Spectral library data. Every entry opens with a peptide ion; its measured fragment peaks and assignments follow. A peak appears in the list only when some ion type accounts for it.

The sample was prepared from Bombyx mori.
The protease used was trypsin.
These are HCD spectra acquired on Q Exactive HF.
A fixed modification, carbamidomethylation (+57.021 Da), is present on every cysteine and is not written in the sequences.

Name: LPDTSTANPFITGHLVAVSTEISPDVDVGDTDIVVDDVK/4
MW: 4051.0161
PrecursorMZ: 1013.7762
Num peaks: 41
120.081 33 imm F
129.103 31 y1-H2O
130.087 12 y1-NH3
147.114 22 y1
185.093 16 internal-SP
187.109 12 internal-VS
201.125 11 internal-IS
213.088 55 internal-PD
246.183 15 y2
300.120 24 internal-SPD
312.157 24 internal-PDV
361.210 10 y3
371.195 8 internal-VDVG
427.185 63 internal-PDVD
476.237 29 y4
526.254 12 internal-PDVDV
575.307 29 y5
674.376 27 y6
726.864 10 b14 2+
787.463 12 y7
800.382 15 b8
832.941 20 b16 2+
850.920 54 y16 2+
868.461 29 b17 2+
894.436 17 y17 2+
902.492 12 y8
917.994 42 b18 2+
961.514 9 b19 2+
1003.537 27 y9
1009.515 13 precursor-NH3 4+
1009.764 10 precursor-NH3 4+ isotope
1067.551 11 b21-H2O 2+
1076.557 36 b21 2+
1118.565 19 y10
1133.098 31 b22 2+
1157.583 9 b11
1167.613 15 b23-H2O 2+
1175.585 100 y11
1274.654 19 y12
1389.686 36 y13
1700.832 16 y16
Confidence: almost certain, 99%

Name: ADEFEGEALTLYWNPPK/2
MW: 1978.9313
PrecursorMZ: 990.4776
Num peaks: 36
120.081 57 imm F
129.103 37 y1-H2O
130.087 10 y1-NH3
136.076 55 imm Y
147.113 16 y1
159.077 11 a2
159.092 12 imm W
187.072 30 b2
197.130 8 internal-LT-H2O
215.140 8 internal-LT
244.167 22 y2
245.078 11 internal-DE
249.124 8 internal-EF-CO
258.110 13 internal-GEA
277.120 15 internal-EF
316.115 30 b3
341.220 100 y3
371.194 9 internal-GEAL
438.237 10 y4-NH3
455.263 22 y4
463.184 11 b4
592.227 9 b5
641.345 16 y5
778.288 10 b7
804.408 30 y6
849.329 11 b8
917.496 15 y7
962.412 11 b9
981.477 8 precursor-H2O 2+
1018.542 34 y8
1131.628 21 y9
1158.534 8 b11-H2O
1202.665 22 y10
1388.729 21 y12
1517.776 7 y13
1639.735 7 b14
Confidence: almost certain, 99%

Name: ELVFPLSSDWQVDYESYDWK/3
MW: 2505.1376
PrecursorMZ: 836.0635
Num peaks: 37
120.081 100 imm F
129.103 51 y1-H2O
130.087 13 y1-NH3
136.076 82 imm Y
147.113 22 y1
159.092 87 imm W
183.150 16 internal-PL-CO
200.140 8 internal-QV-CO
201.124 12 internal-LS
211.145 11 internal-PL
215.140 46 a2
225.124 9 b2-H2O
228.135 8 internal-QV
243.135 56 b2
251.103 12 internal-SY
298.178 8 internal-PLS
315.147 7 internal-WQ
324.193 18 b3-H2O
333.193 33 y2
342.203 36 b3
448.220 15 y3
471.262 8 b4-H2O
489.272 14 b4
500.237 28 internal-PLSSD
611.284 11 y4
686.317 9 internal-PLSSDW
698.316 29 y5
827.355 22 y6
988.503 17 b9
990.421 28 y7
1009.445 24 y16 2+
1082.980 11 y17 2+
1105.451 69 y8
1174.579 9 b10
1204.519 42 y9
1302.644 10 b11
1332.568 8 y10
Confidence: almost certain, 99%

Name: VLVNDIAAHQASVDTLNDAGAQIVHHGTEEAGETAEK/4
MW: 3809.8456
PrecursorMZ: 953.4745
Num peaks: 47
129.103 22 y1-H2O
130.087 7 y1-NH3
147.113 13 y1
185.165 100 a2
213.161 81 b2
217.083 7 internal-DT
230.078 10 internal-ND
258.146 8 y2-H2O
312.229 9 b3
329.147 10 internal-VND
343.163 7 internal-NDI
347.194 7 y3
442.231 7 internal-LVND
448.242 12 y4
541.300 8 b5
601.323 7 b12-H2O 2+
634.307 8 y6
698.312 9 y13 2+
705.344 8 y7
717.377 7 b14 2+
758.896 8 b15-H2O 2+
767.900 13 b15 2+
868.418 8 y16 2+
900.434 7 y35 4+
900.685 9 y35 4+ isotope
900.933 9 y35 4+ 2nd isotope
903.935 7 y17 2+
932.450 34 y18 2+
948.973 9 precursor-H2O 4+
949.220 31 precursor-NH3 4+
949.470 37 precursor-NH3 4+ isotope
967.967 34 y19 2+
1025.481 27 y20 2+
1073.497 7 y21-H2O 2+
1082.503 64 y21 2+
1121.497 22 y11
1132.621 9 b11
1139.045 15 y22 2+
1167.221 17 y34 3+
1200.244 27 y35 3+
1219.653 8 b12
1247.084 19 y24 2+
1258.560 24 y12
1340.134 10 y26 2+
1375.653 9 y27 2+
1395.620 18 y13
1494.687 10 y14
Confidence: almost certain, 99%

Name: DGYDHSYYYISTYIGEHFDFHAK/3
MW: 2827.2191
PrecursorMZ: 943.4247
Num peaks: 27
120.081 35 imm F
129.103 24 y1-H2O
130.087 8 y1-NH3
136.076 100 imm Y
147.113 16 y1
200.140 5 y2-H2O
201.124 7 y2-NH3
218.151 11 y2
502.280 9 y4
560.211 7 a5
588.206 7 b5
617.307 5 y5
675.239 7 b6
764.376 8 y6
820.291 6 b7-H2O
838.302 8 b7
901.441 10 y7
937.418 6 precursor-H2O 3+
937.738 11 precursor-NH3 3+
1001.364 22 b8
1087.501 27 y9
1163.987 5 b19 2+
1164.433 23 b9
1200.591 12 y10
1277.507 8 b10
1363.653 6 y11
1551.726 7 y13
Confidence: almost certain, 99%